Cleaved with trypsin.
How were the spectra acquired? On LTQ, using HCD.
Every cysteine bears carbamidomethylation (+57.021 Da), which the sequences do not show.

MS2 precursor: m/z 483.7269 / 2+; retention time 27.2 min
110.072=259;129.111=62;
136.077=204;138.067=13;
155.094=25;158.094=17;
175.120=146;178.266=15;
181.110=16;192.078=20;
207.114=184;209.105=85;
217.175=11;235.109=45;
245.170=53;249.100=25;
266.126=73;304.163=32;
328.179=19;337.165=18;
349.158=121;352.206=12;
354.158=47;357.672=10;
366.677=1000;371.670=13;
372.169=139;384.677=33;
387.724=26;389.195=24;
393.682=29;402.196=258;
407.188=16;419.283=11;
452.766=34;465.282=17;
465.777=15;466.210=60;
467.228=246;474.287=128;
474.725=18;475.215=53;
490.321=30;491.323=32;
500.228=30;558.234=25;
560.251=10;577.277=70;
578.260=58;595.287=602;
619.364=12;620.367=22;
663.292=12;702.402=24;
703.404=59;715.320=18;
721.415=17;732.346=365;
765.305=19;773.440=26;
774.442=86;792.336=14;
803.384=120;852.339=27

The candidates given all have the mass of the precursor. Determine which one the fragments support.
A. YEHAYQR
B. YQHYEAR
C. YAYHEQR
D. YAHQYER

Candidate D.

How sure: almost certain, 99%
Peak assignments:
366.68,y5^2+
595.29,y4
732.35,y5
110.07,imm. H
402.20,y6^2+
467.23,y3
136.08,imm. Y
207.11,a2
175.12,y1
372.17,b3
803.38,y6
209.11,internal AH
266.13,internal HQ
577.28,y4-H2O
578.26,y4-NH3
475.22,parent-NH3^2+
354.16,b3-H2O
235.11,b2
304.16,y2
500.23,b4
393.68,y6-NH3^2+
558.23,internal HQYE
715.32,y5-NH3
337.17,internal AHQ
474.73,parent-H2O^2+
158.09,y1-NH3
181.11,internal AH-CO
792.34,b6
663.29,b5
357.67,y5-H2O^2+